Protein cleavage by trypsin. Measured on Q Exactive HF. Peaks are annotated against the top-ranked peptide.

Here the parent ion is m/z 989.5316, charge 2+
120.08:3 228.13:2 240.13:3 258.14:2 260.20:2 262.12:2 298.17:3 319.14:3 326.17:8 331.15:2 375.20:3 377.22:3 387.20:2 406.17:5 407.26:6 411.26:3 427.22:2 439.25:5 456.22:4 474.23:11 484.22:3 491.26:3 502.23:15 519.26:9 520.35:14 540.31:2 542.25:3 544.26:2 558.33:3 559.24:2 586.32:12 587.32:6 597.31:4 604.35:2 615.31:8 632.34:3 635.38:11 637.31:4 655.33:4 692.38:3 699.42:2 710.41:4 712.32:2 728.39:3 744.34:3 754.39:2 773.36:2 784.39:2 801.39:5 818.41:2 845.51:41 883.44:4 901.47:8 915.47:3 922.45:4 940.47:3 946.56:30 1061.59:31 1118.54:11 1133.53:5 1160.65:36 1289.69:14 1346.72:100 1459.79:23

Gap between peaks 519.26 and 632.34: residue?
For a gap of 113.08, the match is leucine or isoleucine (L/I), with residue mass 113.08.

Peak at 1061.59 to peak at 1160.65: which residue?
The spacing comes out at 99.06. That corresponds to valine (V), residue mass 99.07.

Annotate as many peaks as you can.
120.08,immonium F
228.13,int. NL
240.13,b3-H2O
258.14,b3
260.20,y2
262.12,int. FN
319.14,int. GFN
326.17,int. PLD
375.20,int. FNL
387.20,b4-H2O
406.17,int. SGFN
407.26,y3
427.22,int. DTPL
439.25,int. PLDL
491.26,a5
502.23,b5-NH3
519.26,b5
520.35,y4
586.32,int. PLDLF
604.35,a6
615.31,b6-NH3
632.34,b6
635.38,y5
845.51,y7
946.56,y8
1061.59,y9
1133.53,b11
1160.65,y10
1289.69,y11
1346.72,y12
1459.79,y13

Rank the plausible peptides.
1. LSGFNLGEVDTPLDLFIK: high

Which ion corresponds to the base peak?
The m/z 1346.72 peak is y12, meaning the last 12 residues (GEVDTPLDLFIK), charge 1+.

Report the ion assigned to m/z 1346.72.
m/z 1346.72 represents y12, namely the last 12 residues (GEVDTPLDLFIK), charge 1+.